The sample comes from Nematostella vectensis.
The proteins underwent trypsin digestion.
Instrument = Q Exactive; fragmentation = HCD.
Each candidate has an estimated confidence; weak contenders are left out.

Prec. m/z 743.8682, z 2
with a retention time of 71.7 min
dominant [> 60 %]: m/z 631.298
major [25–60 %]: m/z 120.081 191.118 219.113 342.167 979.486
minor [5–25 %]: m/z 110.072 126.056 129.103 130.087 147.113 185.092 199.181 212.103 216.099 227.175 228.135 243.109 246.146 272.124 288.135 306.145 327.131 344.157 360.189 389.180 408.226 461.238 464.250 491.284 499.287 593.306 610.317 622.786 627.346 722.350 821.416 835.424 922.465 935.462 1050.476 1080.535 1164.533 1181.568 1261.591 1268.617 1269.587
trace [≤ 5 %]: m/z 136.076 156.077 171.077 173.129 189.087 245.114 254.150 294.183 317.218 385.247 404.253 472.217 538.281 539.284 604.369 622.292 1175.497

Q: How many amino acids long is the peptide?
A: The peptide has 14 residues.

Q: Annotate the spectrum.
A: {"imm F": 120.081, "y_1-H2O": 129.103, "y_1-NH3": 130.087, "y_1": 147.113, "int. ST-H2O": 171.077, "int. ST": 189.087, "a_2": 191.118, "b_2": 219.113, "int. QN": 243.109, "b_3-H2O": 288.135, "y_2": 294.183, "b_3": 306.145, "b_4-H2O": 389.180, "y_3": 408.226, "y_5": 593.306, "y_6": 722.350, "y_8": 922.465, "y_9": 979.486, "y_10": 1080.535, "y_12": 1268.617}

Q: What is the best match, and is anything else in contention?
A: AFSTTGSLEGQNFK
Match probability: 99%